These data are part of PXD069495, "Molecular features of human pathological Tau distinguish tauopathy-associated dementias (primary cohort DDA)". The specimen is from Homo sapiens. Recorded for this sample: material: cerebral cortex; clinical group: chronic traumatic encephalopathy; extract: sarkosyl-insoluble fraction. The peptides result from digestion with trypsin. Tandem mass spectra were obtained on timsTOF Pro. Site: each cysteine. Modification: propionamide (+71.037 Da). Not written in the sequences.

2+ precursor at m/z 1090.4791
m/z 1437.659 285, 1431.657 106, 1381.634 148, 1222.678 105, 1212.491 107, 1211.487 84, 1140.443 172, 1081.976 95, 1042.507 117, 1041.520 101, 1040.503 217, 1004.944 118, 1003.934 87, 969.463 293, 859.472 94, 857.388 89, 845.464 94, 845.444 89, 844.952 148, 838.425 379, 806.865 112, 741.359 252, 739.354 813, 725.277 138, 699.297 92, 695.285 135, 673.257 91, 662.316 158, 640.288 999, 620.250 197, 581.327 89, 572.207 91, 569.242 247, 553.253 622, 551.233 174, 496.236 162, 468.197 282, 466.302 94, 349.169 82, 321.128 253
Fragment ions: 349.17 -> y2 +CR; 496.24 -> y3 +F; 553.25 -> y4 +G; 640.29 -> y5 +S; 739.35 -> y6 +V; 838.43 -> y7 +V; 969.46 -> y8 +M; 1040.50 -> y9 +A; 1437.66 -> y13; 321.13 -> b2 +[Acetyl]-MF; 468.20 -> b3 +F; 569.24 -> b4 +T; 1140.44 -> b9; 1211.49 -> b10 +A; 551.23 -> b4-H2O; 725.28 -> b5-H2O; 1081.98 -> prec-NH3(2+); 1212.49 -> b10+i
Rank 1: [Acetyl]-MFFTCGPNEAMVVSGFCR [very high]
Modifications: acetylation on the N-terminus | Molecular formula: C95H142N24O27S4 | Mass error: +3.5 ppm | Matched intensity: 67% | Bonds covered: 12 of 17 | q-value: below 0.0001 | Protein match: Flotillin-1 (FLOT1, O75955) | Position in protein: 1-18 | Species: Homo sapiens | Measured neutral mass: 2178.944 Da | Order not fixed by the main ion series: M1-F2, G6-E9, C17-R18